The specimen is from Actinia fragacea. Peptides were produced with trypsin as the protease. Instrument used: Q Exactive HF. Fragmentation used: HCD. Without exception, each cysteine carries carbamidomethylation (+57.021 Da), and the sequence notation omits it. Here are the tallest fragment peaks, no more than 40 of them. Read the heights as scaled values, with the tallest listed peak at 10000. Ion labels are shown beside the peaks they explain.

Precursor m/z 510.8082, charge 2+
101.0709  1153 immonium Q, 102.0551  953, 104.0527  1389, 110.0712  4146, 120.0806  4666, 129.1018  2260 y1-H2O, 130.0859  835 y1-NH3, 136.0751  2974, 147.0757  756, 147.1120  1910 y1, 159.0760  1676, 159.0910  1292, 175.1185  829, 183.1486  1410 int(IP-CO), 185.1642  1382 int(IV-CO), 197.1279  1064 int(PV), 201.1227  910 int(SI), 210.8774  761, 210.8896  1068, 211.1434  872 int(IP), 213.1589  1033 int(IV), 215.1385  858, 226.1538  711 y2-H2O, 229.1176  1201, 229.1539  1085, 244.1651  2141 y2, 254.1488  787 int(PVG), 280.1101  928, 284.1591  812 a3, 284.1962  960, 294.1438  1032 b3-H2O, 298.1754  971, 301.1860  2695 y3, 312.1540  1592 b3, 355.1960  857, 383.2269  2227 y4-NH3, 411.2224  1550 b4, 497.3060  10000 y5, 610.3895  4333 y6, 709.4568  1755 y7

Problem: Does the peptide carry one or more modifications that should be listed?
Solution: Yes. Modification(s): cyclisation to pyroglutamate on the N-terminus.

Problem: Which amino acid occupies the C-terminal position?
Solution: Lysine, i.e. K.

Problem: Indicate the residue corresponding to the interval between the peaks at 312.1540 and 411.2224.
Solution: Peak-to-peak difference 99.0684; matches valine (V), residue mass 99.0684.

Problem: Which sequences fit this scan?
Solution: [Gln->pyro-Glu]-QSIVIPVGPK - near certain, 99%

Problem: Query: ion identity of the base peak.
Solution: What appears at m/z 497.3060 is y5, namely the last 5 residues (PVGPK), charge 1+.

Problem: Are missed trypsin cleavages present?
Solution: There are none.

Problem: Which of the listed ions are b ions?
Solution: b3 and b4.

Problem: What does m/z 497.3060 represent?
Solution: m/z 497.3060 is labelled y5, which refers to the last 5 residues (PVGPK), charge 1+.